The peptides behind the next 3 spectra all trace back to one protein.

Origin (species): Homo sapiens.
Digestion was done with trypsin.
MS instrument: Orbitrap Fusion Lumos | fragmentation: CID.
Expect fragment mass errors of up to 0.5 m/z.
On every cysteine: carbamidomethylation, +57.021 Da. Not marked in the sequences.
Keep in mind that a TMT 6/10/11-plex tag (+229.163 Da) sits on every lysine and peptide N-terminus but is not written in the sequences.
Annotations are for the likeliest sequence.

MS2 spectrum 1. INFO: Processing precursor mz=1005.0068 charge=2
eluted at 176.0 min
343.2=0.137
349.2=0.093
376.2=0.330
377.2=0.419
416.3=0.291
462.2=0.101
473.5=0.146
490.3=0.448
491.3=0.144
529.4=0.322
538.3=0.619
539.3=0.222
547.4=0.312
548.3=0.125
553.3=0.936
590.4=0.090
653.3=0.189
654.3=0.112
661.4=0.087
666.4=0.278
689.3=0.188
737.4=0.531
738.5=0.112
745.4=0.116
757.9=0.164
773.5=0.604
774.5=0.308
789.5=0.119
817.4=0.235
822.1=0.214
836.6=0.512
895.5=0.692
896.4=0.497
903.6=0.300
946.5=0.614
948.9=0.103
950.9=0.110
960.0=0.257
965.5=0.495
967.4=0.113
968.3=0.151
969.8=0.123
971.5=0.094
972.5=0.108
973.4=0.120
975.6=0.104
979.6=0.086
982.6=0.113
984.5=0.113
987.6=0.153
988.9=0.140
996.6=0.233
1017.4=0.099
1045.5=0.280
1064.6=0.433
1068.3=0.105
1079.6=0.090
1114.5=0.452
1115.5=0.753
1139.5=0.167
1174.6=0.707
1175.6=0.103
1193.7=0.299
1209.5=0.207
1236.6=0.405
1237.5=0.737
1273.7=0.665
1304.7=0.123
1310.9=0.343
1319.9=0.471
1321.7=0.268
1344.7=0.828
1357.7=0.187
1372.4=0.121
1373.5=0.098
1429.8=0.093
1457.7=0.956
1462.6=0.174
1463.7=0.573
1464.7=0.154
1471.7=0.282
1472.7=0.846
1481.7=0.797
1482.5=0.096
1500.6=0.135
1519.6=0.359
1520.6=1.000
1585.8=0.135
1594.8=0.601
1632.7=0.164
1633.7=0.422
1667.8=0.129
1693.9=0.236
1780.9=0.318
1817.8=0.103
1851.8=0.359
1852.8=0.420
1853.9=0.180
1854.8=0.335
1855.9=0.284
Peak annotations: y4 538.3 | y5 653.3 | y7 895.5 | y9 1139.5 | y10 1236.6 | y12 1462.6 | y13 1519.6 | y14 1632.7 | b1 377.2 | b2 490.3 | b3 547.4 | b5 773.5 | b8 1114.5 | b11 1471.7 | b3-H2O 529.4 | a1 349.2 | a5 745.4 | b2 isotope 491.3 | y4 isotope 539.3 | b3 isotope 548.3 | b5 isotope 774.5 | y7 isotope 896.4
Ranked matches:
  FLGPEPEDLEDLYSR | almost certain

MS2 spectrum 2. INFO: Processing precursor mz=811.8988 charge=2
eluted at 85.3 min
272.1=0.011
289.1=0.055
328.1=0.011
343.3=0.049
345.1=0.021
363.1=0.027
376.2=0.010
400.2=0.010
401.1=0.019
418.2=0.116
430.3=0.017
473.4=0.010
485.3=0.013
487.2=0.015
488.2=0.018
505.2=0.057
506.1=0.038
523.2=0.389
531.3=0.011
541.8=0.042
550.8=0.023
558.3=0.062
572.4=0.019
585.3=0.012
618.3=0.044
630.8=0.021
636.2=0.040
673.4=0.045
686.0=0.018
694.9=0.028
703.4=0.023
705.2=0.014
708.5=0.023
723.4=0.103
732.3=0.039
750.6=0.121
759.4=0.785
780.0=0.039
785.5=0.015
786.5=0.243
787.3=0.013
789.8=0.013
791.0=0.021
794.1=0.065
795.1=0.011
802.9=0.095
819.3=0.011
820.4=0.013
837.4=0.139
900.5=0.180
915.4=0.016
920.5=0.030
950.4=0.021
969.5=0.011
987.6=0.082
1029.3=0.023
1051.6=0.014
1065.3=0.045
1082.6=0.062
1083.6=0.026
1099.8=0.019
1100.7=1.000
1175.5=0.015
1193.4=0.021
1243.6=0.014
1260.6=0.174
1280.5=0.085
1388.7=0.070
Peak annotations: y3 363.1 | y4 523.2 | y5 636.2 | y6 723.4 | y7 837.4 | y8 950.4 | y9 1065.3 | y11 1193.4 | y12 1280.5 | b1 343.3 | b4 558.3 | b5 673.4 | b6 786.5 | b7 900.5 | b8 987.6 | b9 1100.7 | b10 1260.6 | b11 1388.7 | y3-H2O 345.1 | y4-H2O 505.2 | y5-H2O 618.3 | b9-H2O 1082.6 | precursor-H2O^2 802.9 | b6 isotope 787.3
Ranked matches:
  ISGADINSICQES | almost certain

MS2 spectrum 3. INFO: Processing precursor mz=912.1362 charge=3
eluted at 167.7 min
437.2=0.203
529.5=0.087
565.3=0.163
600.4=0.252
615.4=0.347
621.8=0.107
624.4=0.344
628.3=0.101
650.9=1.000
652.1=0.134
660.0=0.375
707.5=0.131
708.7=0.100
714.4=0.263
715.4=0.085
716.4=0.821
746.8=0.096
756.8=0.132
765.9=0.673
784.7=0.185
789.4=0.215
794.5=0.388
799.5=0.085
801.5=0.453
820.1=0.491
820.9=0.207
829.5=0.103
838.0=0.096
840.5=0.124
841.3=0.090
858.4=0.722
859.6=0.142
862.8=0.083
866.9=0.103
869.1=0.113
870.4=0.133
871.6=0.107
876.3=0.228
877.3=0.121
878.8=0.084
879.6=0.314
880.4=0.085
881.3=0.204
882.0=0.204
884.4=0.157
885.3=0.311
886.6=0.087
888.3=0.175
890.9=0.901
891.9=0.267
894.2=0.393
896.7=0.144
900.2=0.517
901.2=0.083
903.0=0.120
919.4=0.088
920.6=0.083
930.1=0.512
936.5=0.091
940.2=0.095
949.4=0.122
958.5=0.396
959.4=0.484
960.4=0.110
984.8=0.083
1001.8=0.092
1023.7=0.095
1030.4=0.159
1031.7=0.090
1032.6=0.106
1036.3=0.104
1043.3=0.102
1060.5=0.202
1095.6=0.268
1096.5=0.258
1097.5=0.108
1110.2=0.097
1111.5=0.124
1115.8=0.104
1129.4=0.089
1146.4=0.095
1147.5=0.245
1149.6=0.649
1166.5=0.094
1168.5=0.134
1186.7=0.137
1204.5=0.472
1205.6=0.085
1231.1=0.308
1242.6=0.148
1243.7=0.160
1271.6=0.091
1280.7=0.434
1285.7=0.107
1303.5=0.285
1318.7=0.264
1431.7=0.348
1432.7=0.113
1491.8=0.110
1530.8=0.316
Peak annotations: y3 437.2 | y4 600.4 | y5 714.4 | y6 801.5 | y7 858.4 | y8 959.4 | y9 1060.5 | y10 1147.5 | y11 1204.5 | y12 1303.5 | b5 789.4 | b7 1032.6 | b10 1318.7 | b11 1431.7 | b11^2 716.4 | b12 1530.8 | b12^2 765.9 | b13^2 794.5 | b14^2 838.0 | b20^2 1149.6 | b21^2 1231.1 | b22^2 1280.7 | b11-H2O^2 707.5 | b15-H2O^2 879.6 | b16-H2O^2 930.1 | b17-H2O^2 958.5 | y5 isotope 715.4 | y7 isotope 859.6 | y8 isotope 960.4 | y11 isotope 1205.6 | b11 isotope 1432.7
Ranked matches:
  FLEAVDQNTAIVGSTTGSNYYVR | almost certain

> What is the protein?
26S proteasome regulatory subunit 6B (PSMC4, P43686).

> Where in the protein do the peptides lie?
FLGPEPEDLEDLYSR (29-43), FLEAVDQNTAIVGSTTGSNYYVR (92-114), ISGADINSICQES (370-382).

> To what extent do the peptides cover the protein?
Coverage 12% (51/418 residues).